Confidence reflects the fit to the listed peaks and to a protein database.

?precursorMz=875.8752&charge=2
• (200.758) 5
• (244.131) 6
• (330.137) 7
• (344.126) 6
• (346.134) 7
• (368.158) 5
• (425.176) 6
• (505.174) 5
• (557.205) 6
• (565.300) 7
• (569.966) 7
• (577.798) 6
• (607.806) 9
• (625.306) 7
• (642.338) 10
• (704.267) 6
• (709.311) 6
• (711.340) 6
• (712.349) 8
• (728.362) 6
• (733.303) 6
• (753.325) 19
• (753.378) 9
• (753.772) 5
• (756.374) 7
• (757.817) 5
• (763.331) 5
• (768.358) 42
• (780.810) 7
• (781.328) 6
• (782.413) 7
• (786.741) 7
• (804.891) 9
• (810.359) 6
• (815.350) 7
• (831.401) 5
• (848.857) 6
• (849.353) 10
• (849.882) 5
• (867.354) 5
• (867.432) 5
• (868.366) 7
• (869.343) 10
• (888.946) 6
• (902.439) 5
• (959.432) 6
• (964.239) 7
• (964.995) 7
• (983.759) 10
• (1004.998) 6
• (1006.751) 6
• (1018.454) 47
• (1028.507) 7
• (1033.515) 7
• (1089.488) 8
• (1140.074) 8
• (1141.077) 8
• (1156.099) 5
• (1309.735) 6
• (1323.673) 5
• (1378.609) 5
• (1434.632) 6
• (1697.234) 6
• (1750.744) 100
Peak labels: 330.137 NAGS internal | 346.134 GSNS internal | 557.205 b6-H2O | 709.311 y14-NH3++ | 711.340 y6 | 733.303 b8 | 753.325 y15++ | 768.358 y7 | 810.359 y16++ | 867.354 p-NH3++ | 1018.454 y9 | 1089.488 y10 | 1434.632 y14 | 1750.744 p
Peptide: MNAGSNSASYGSSFQSR
Conf.: 0.90
Could also be: none found
Modified residues: none; Calculated monoisotopic mass: 1749.7377 Da; Error: -1.0 ppm; Explained intensity: 45%; Bond coverage: 7 of 16; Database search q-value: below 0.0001; Observed mass: 1749.736 Da; Stretches of unproven order: G4-S7, S9-Y10, S12-R17

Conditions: Protease for the digest: trypsin. Data were collected on timsTOF Pro.